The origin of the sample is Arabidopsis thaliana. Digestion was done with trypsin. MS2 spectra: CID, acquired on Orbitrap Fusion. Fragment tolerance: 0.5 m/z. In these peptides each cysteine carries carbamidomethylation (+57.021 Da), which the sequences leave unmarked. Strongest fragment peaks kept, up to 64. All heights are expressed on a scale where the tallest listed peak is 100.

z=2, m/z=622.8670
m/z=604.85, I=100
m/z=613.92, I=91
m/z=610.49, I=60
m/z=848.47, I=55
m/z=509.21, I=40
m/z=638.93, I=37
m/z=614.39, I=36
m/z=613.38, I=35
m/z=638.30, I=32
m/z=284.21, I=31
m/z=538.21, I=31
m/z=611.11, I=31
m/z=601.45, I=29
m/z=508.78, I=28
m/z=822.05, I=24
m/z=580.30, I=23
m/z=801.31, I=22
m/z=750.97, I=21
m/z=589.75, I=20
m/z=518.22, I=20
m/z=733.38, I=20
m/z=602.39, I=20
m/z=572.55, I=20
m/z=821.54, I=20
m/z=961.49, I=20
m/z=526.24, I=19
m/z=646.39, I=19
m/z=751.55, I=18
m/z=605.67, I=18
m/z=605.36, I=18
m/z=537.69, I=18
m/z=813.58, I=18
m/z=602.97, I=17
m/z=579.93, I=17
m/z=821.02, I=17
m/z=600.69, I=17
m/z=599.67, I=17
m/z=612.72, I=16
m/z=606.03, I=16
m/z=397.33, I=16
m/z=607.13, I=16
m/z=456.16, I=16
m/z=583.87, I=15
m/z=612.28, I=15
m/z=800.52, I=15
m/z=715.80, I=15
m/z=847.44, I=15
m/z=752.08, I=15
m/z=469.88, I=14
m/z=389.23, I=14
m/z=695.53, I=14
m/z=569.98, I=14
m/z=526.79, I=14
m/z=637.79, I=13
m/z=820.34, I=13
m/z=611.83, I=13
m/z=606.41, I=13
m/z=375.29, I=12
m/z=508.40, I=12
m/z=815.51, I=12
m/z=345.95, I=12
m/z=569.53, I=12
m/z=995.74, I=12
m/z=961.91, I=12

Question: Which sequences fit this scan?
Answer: GILIDSGTVITR - confident

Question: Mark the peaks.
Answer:
b3: 284.21
y3: 389.23
b4: 397.33
y10(2+): 538.21
precursor-H2O(2+): 613.92
y6: 646.39
y7: 733.38
y8: 848.47
y9: 961.49

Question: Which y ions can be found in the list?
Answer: y3, y6, y7, y8, y9 and y10.